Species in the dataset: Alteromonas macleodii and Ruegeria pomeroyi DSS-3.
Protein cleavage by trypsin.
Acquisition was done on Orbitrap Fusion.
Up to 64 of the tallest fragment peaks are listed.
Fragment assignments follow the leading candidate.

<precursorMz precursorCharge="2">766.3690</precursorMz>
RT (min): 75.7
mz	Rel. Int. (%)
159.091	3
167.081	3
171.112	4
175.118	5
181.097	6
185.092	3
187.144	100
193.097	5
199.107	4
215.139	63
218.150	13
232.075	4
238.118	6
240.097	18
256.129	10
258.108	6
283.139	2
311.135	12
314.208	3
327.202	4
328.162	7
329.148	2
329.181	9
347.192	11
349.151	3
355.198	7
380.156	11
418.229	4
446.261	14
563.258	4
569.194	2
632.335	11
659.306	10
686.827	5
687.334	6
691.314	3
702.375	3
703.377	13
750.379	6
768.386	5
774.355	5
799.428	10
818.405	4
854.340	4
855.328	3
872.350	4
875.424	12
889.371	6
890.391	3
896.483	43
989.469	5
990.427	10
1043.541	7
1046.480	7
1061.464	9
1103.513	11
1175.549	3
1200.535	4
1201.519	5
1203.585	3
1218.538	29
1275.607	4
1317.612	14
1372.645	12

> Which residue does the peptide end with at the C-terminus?
Lysine [K].

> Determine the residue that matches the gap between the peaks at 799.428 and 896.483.
Here the gap is 97.055, a match for proline (P) with its residue mass of 97.053.

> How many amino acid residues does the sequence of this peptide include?
Its length is 14 residues.

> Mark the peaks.
y4+ (418.229); y7+ +GNL (702.375); y8+ +P (799.428); y9+ +P (896.483); y10+ +F (1043.541); y11+ +C(cam) (1203.585); b2+ +EQ (258.108); b3+ +A (329.148); b2-H2O+ (240.097); b3-H2O+ (311.135)

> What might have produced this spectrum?
1. EQAC(cam)FPPGNLGVDK | 0.90

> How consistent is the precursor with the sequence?
Compared with the calculated m/z (766.3641), the error amounts to +6.4 ppm.

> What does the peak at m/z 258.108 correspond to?
m/z 258.108, ion b2+, the first 2 residues (EQ), charge 1+.

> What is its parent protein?
Glycine dehydrogenase (decarboxylating) (gcvP, Q5LLG8, Ruegeria pomeroyi), residues 907 to 920.

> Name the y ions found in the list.
y4, y7, y8, y9, y10 and y11.